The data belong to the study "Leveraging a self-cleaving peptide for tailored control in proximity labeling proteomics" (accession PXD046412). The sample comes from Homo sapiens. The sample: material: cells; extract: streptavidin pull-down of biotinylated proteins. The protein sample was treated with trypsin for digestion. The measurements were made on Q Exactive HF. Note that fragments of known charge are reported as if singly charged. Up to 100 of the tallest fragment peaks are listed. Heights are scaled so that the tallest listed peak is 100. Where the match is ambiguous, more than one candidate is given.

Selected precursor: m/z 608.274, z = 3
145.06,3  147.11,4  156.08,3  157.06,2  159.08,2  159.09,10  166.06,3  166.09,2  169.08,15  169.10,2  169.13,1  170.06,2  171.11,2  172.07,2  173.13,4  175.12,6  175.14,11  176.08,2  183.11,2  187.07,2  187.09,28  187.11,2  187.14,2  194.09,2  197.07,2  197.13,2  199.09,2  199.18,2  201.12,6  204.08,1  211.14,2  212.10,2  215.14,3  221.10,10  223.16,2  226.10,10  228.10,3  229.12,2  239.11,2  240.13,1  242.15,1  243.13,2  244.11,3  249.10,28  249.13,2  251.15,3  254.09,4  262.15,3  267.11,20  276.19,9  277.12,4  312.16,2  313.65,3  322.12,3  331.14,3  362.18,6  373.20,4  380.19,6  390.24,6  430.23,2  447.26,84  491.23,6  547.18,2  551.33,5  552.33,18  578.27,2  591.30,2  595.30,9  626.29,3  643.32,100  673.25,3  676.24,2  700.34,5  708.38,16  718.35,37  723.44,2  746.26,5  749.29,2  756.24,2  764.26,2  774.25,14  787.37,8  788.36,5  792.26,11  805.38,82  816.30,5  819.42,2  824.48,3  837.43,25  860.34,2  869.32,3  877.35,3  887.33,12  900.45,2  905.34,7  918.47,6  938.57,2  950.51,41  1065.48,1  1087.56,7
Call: EGGKDAC[Carbamidomethyl]KGDSGGPLSC[Carbamidomethyl]K
ID confidence: 75%
Interpreted peaks: 147.11 = y1; 159.08 = a2; 187.07 = b2; 212.10 = int(GGP); 244.11 = b5^2; 643.32 = y6-18; 700.34 = y7-18; 718.35 = y7; 787.37 = y8-18; 788.36 = y8-17; 805.38 = y8